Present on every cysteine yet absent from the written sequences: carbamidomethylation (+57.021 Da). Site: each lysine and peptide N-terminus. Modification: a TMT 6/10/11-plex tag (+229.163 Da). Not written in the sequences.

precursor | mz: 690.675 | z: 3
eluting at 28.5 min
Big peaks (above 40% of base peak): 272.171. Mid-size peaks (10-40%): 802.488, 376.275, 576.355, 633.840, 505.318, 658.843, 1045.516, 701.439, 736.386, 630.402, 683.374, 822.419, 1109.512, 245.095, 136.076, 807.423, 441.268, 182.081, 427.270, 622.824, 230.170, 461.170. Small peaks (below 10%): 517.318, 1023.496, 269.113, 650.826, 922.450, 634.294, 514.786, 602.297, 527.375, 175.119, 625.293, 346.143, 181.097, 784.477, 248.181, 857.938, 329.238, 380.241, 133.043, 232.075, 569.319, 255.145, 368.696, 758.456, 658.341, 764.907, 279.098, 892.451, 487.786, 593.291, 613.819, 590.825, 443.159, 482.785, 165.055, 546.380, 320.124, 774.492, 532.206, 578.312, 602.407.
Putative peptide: GKDNTYEVYDASSY (0.99)
PTMs: only the fixed ones | Formula: C86[13C]8H138N18[15N]2O32 | Calculated mass: 2068.9995 Da | Backbone bonds with an ion: 10 of 13 | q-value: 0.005 | Order taken from the database: G1-D3, N4-T5
Peak identities:
182.081: y1
269.113: y2
380.241: b3++
487.786: b5++
569.319: b6++
633.840: b7++
683.374: b8++
764.907: b9++
822.419: b10++
857.938: b11++
892.451: b12-H2O++
136.076: Y immonium
230.170: intact tag

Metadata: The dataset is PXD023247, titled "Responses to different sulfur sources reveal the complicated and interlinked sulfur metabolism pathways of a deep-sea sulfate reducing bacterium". organism=Oceanidesulfovibrio marinus. Experimental condition: run type: fraction series; strain: CS1; material: cells. The protease used was trypsin. Fragment spectra were generated by HCD and measured on Q Exactive Plus.